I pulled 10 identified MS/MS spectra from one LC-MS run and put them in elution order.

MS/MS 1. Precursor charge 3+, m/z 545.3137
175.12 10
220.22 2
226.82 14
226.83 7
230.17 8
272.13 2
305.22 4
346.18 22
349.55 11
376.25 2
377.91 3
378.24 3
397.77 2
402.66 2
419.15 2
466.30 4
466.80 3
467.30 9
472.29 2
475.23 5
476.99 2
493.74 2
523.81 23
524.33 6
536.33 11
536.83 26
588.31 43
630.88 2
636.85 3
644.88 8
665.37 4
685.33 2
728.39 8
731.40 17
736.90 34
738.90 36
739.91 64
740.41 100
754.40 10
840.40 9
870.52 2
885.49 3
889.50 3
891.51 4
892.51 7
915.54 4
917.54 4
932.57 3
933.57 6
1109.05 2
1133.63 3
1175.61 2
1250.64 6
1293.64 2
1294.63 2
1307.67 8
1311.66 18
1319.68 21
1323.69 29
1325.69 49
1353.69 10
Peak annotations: 175.12 [y1] | 346.18 [y3] | 475.23 [y4] | 588.31 [y5] | 840.40 [y7] | 636.85 [y8^2] | 397.77 [b2^2] | 466.30 [b3^2] | 523.81 [b4^2] | 644.88 [b6^2] | 272.13 [y2-NH3] | 685.33 [y6-H2O] | 305.22 [intact tag]
Best hit: (tmtpro)-GK(tmtpro)HDIEGNR (prob. 0.99)

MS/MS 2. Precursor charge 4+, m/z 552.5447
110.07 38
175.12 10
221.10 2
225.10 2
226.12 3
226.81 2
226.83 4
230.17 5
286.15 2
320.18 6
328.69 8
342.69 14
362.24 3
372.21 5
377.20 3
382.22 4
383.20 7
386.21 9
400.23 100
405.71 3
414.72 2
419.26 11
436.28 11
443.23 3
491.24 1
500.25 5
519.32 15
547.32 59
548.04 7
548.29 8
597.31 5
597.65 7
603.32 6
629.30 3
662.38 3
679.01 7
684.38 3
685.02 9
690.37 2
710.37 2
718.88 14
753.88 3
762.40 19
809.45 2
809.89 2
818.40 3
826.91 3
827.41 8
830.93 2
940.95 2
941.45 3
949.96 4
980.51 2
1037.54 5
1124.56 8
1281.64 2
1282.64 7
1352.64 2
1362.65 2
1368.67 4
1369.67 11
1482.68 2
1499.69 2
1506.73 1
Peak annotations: 175.12 [y1] | 400.23 [y3] | 629.30 [y5] | 690.37 [y9^2] | 718.88 [y10^2] | 762.40 [y11^2] | 830.93 [y12^2] | 362.24 [b1] | 419.26 [b2] | 547.32 [b3] | 684.38 [b4] | 342.69 [b4^2] | 386.21 [b5^2] | 414.72 [b6^2] | 443.23 [b7^2] | 500.25 [b8^2] | 603.32 [b12^3] | 286.15 [y2-NH3] | 382.22 [y3-H2O] | 383.20 [y3-NH3] | 710.37 [y10-NH3^2] | 753.88 [y11-NH3^2] | 377.20 [b5-H2O^2] | 405.71 [b6-H2O^2] | 491.24 [b8-H2O^2] | 519.32 [a3] | 548.04 [parent-H2O^4] | 548.29 [parent-NH3^4] | 225.10 [internal HS] | 226.12 [internal PQ] | 662.38 [internal K(tmtpro)ND] | 809.45 [internal FK(tmtpro)ND] | 110.07 [imm(H)]
Best hit: (tmtpro)-GGQHSGGNFK(tmtpro)NDPQR (prob. 0.99)

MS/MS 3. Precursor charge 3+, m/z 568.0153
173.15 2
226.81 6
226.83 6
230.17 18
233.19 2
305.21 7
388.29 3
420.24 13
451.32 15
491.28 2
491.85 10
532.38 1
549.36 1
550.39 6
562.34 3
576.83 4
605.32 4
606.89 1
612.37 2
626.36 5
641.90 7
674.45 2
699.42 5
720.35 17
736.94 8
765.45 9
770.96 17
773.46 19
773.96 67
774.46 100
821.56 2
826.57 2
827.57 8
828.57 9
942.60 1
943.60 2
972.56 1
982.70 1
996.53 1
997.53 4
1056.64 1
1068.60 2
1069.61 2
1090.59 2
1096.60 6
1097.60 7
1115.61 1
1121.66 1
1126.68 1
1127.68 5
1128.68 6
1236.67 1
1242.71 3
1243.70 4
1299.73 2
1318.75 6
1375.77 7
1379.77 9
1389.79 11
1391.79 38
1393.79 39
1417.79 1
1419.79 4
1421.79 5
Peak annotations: 451.32 [y1] | 550.39 [y2] | 982.70 [y3] | 491.85 [y3^2] | 549.36 [y4^2] | 641.90 [y6^2] | 420.24 [b1] | 491.28 [b2] | 605.32 [b3] | 720.35 [b4] | 576.83 [b5^2] | 626.36 [b6^2] | 532.38 [y2-H2O] | 562.34 [parent-NH3^3] | 305.21 [intact tag]
Best hit: (tmtpro)-DANDK(tmtpro)VK(tmtpro) (prob. 0.99)

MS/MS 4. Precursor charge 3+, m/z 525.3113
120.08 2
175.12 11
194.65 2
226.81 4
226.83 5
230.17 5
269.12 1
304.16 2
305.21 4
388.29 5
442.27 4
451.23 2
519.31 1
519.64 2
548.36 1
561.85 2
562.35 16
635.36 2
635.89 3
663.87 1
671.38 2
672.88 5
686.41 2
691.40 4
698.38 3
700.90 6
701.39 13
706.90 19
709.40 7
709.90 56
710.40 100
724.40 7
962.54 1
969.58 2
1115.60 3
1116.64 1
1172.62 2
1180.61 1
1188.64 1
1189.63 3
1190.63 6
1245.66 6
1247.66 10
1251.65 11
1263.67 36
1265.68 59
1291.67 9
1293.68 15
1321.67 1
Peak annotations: 175.12 [y1] | 304.16 [y2] | 451.23 [y3] | 442.27 [y4^2] | 562.35 [b2] | 691.40 [b3] | 635.89 [b5^2] | 519.31 [parent-H2O^3] | 519.64 [parent-NH3^3] | 120.08 [imm(F)] | 305.21 [intact tag]
Best hit: (ac)-SK(tmtpro)EK(tmtpro)FER (prob. 0.90)

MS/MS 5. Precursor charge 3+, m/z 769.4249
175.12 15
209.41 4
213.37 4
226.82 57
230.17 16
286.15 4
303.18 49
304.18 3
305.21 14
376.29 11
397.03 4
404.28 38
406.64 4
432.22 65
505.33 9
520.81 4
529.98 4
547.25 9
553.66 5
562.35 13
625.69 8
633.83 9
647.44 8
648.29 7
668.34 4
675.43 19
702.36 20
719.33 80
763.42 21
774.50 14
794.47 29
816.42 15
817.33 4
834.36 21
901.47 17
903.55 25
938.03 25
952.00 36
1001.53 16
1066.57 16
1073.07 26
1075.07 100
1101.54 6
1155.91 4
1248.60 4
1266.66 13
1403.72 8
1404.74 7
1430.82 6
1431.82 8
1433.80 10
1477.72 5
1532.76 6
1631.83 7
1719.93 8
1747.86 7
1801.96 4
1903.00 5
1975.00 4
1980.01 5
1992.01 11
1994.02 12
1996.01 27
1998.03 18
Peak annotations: 175.12 [y1] | 303.18 [y2] | 432.22 [y3] | 547.25 [y4] | 648.29 [y5] | 719.33 [y6] | 834.36 [y7] | 1266.66 [y8] | 633.83 [y8^2] | 1403.72 [y9] | 702.36 [y9^2] | 1532.76 [y10] | 1631.83 [y11] | 816.42 [y11^2] | 901.47 [y13^2] | 952.00 [y14^2] | 404.28 [b1] | 505.33 [b2] | 562.35 [b3] | 675.43 [b4] | 774.50 [b5] | 903.55 [b6] | 520.81 [b7^2] | 794.47 [b9^2] | 938.03 [b12^2] | 1066.57 [b14^2] | 286.15 [y2-NH3] | 817.33 [y7-NH3] | 376.29 [a1] | 647.44 [a4] | 763.42 [parent-H2O^3] | 305.21 [intact tag]
Best hit: (tmtpro)-VTGIVEHK(tmtpro)DATDEQR (prob. 0.99)

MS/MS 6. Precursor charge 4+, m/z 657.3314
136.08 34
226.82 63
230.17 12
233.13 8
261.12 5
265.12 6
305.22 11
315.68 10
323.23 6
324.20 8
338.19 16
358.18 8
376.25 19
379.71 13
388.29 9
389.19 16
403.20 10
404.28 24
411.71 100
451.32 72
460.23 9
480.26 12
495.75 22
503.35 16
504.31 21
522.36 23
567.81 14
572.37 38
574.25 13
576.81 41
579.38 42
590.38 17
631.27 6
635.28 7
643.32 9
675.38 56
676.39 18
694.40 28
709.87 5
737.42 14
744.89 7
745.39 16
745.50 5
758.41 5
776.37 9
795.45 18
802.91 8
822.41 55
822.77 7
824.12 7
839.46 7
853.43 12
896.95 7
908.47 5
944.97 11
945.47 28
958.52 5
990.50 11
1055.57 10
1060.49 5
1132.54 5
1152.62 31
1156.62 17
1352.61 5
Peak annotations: 451.32 [y1] | 522.36 [y2] | 579.38 [y3] | 694.40 [y4] | 795.45 [y5] | 958.52 [y6] | 1055.57 [y7] | 1152.62 [y8] | 576.81 [y8^2] | 376.25 [b1] | 504.31 [b2] | 675.38 [b4] | 822.41 [b5] | 990.50 [b7] | 676.39 [y4-H2O] | 567.81 [y8-H2O^2] | 758.41 [b5-CH4SO] | 233.13 [internal PY-CO] | 261.12 [internal PY] | 265.12 [internal YT] | 358.18 [internal PPY] | 574.25 [internal PPYTD] | 631.27 [internal PPYTDG] | 136.08 [imm(Y)] | 305.22 [intact tag]
Best hit: (tmtpro)-AQGNM(ox)PAYGYTPPYTDGAK(tmtpro) (prob. 0.99)

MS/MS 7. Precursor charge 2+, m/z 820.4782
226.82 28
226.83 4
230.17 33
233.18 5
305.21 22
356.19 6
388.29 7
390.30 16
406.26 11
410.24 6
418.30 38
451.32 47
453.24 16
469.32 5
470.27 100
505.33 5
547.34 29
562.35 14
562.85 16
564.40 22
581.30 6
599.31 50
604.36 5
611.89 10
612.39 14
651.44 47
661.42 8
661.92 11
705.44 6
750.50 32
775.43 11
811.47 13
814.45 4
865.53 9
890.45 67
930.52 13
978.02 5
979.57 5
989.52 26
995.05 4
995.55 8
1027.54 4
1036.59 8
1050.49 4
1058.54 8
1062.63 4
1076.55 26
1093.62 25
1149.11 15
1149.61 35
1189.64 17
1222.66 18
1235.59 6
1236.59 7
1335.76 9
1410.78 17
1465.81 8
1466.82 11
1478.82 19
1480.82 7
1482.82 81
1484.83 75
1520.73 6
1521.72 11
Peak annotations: 451.32 [y1] | 564.40 [y2] | 651.44 [y3] | 750.50 [y4] | 865.53 [y5] | 979.57 [y6] | 1036.59 [y7] | 1093.62 [y8] | 1222.66 [y9] | 418.30 [b1] | 547.34 [b2] | 604.36 [b3] | 775.43 [b5] | 890.45 [b6] | 989.52 [b7] | 1076.55 [b8] | 1189.64 [b9] | 1058.54 [b8-H2O] | 390.30 [a1] | 811.47 [parent-H2O^2] | 305.21 [intact tag]
Best hit: (tmtpro)-LEGGNDVSLK(tmtpro) (prob. 0.99)
Apparently also in the isolation window: (tmtpro)-TVK(tmtpro)GEVVSSTFDEPPTR (3+, m/z 819.79): 470.27 [y4] | 505.33 [b2] | 599.31 [y5] | 1235.59 [y11] | 1520.73 [y14]

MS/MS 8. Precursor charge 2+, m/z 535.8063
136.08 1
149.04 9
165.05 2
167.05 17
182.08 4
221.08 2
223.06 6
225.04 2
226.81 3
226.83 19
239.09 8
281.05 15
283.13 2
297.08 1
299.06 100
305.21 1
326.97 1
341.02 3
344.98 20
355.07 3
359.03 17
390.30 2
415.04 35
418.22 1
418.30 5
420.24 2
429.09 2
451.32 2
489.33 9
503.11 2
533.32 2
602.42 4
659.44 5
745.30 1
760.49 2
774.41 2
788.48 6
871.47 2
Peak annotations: 182.08 [y1] | 283.13 [y2] | 418.30 [b1] | 489.33 [b2] | 602.42 [b3] | 659.44 [b4] | 788.48 [b5] | 390.30 [a1] | 760.49 [a5] | 136.08 [imm(Y)] | 305.21 [intact tag]
Best hit: (tmtpro)-IALGETY (prob. 0.90)

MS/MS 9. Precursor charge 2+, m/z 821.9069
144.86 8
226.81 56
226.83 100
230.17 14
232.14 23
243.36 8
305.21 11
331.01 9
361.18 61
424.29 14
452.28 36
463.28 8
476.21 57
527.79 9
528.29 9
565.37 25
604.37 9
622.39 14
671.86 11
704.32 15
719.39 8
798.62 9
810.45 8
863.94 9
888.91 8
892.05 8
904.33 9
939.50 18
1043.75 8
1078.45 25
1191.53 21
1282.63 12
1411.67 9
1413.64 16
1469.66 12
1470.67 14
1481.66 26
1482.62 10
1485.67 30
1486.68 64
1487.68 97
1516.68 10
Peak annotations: 232.14 [y2] | 361.18 [y3] | 476.21 [y4] | 704.32 [y6] | 1078.45 [y10] | 1191.53 [y11] | 452.28 [b1] | 565.37 [b2] | 622.39 [b3] | 810.45 [b5] | 939.50 [b6] | 1282.63 [b9] | 1411.67 [b10] | 424.29 [a1] | 305.21 [intact tag]
Best hit: (tmtpro)-FIGMGEIDDEGR (prob. 0.99)

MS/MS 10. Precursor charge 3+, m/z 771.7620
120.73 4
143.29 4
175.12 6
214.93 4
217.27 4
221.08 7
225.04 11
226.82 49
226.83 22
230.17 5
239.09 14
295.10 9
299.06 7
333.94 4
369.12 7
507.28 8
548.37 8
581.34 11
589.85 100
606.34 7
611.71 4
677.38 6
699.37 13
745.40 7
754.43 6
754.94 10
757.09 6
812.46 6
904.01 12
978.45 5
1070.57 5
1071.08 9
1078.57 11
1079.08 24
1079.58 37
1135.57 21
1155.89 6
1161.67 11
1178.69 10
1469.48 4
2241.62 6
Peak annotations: 175.12 [y1] | 699.37 [y6] | 812.46 [y7] | 1178.69 [y10] | 589.85 [y10^2] | 754.43 [y13^2] | 904.01 [y16^2] | 507.28 [b2] | 606.34 [b3] | 677.38 [b4] | 1135.57 [b8] | 1161.67 [y10-NH3] | 581.34 [y10-NH3^2] | 754.94 [y13^2 M+1]
Best hit: (tmtpro)-SDVAETLDPLRLPLQGER (prob. 0.90)

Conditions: The protein sample was treated with trypsin for digestion. Instrument of acquisition: Orbitrap Fusion Lumos.